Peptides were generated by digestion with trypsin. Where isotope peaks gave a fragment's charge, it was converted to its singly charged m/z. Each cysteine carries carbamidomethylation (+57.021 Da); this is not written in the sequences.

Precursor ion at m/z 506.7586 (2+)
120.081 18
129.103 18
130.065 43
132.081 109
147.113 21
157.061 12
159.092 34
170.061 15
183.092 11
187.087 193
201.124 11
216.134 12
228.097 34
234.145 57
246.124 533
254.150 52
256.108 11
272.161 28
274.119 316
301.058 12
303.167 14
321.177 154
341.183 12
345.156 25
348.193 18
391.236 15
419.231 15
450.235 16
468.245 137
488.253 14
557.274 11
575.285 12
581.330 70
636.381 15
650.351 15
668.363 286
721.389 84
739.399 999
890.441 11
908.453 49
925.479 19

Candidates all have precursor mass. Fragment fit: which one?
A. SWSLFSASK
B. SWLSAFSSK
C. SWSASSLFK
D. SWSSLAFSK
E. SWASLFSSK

E fits best.

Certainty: near certain
Peak annotations:
| m/z | ion |
|---|---|
| 120.081 | imm. F |
| 129.103 | y1-H2O |
| 147.113 | y1 |
| 159.092 | imm. W |
| 201.124 | int(SL) |
| 216.134 | y2-H2O |
| 234.145 | y2 |
| 246.124 | a2 |
| 254.150 | int(ASL-H2O) |
| 256.108 | b2-H2O |
| 272.161 | int(ASL) |
| 274.119 | b2 |
| 303.167 | y3-H2O |
| 321.177 | y3 |
| 345.156 | b3 |
| 348.193 | int(SLF) |
| 419.231 | int(ASLF) |
| 450.235 | y4-H2O |
| 468.245 | y4 |
| 581.330 | y5 |
| 650.351 | y6-H2O |
| 668.363 | y6 |
| 721.389 | y7-H2O |
| 739.399 | y7 |
| 908.453 | y8-NH3 |
| 925.479 | y8 |